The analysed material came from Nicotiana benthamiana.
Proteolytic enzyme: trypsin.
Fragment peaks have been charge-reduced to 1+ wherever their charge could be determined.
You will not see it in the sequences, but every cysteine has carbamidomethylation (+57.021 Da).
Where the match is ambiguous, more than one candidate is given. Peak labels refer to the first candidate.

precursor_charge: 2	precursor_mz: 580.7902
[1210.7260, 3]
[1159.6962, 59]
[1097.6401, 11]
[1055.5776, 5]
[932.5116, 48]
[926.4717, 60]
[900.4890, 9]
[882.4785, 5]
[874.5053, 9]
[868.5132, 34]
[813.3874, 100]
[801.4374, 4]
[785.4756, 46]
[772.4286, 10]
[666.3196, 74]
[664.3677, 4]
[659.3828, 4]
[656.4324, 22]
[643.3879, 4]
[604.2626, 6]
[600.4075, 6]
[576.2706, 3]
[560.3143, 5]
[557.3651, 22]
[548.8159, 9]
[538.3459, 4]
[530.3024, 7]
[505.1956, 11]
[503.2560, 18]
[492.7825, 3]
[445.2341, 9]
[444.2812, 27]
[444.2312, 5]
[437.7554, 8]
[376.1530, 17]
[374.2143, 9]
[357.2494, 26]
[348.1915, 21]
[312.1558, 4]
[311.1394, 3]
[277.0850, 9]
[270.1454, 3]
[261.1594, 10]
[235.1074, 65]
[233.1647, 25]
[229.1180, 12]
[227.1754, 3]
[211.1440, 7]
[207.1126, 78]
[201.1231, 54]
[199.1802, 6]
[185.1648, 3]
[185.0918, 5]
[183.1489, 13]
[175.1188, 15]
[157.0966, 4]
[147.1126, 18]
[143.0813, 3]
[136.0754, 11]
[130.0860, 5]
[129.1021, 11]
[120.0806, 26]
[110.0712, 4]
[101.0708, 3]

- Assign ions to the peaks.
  {"y1 +R": 175.12, "y3 +AQ": 374.21, "y4 +E": 503.26, "y5 +Y": 666.32, "y6 +F": 813.39, "y7 +L": 926.47, "b2 +SF": 235.11, "b3 +L": 348.19, "a2": 207.11, "int FL-CO": 233.16, "int FL": 261.16, "int FY": 311.14, "Imm-Q": 101.07, "Imm-F": 120.08, "Imm-Y": 136.08}

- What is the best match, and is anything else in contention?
  SFLFYEAQR
Confidence in the match: 99%
Also possible: none in contention

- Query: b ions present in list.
  b2 and b3.

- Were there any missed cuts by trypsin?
  No missed sites.

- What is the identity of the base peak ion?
  Peak at m/z 813.3874, assigned y6: the last 6 residues (FYEAQR), charge 1+.

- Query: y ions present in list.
  y1, y3, y4, y5, y6 and y7.